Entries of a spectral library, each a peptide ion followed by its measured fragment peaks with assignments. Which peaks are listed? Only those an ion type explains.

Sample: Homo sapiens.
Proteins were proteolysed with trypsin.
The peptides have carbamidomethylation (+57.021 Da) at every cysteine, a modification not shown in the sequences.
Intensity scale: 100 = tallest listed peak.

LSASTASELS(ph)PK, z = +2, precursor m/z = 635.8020
254.153:12 <b3-H2O>
341.182:5 <b4-H2O>
411.165:13 <y3>
442.230:13 <b5-H2O>
513.264:6 <b6-H2O>
570.254:11 <y11-H2O++>
579.261:9 <y11++>
586.806:20 <prec-H3PO4++>
642.346:16 <y6-H3PO4>
653.288:17 <y5>
713.382:24 <y7-H3PO4>
722.315:6 <y6-H2O>
740.323:69 <y6>
793.348:6 <y7-H2O>
811.358:59 <y7>
814.430:22 <y8-H3PO4>
901.462:6 <y9-H3PO4>
912.408:57 <y8>
972.498:31 <y10-H3PO4>
999.440:86 <y9>
1059.531:33 <y11-H3PO4>
1070.479:100 <y10>
1157.509:46 <y11>
1270.589:52 <prec>
Probability correct: 0.99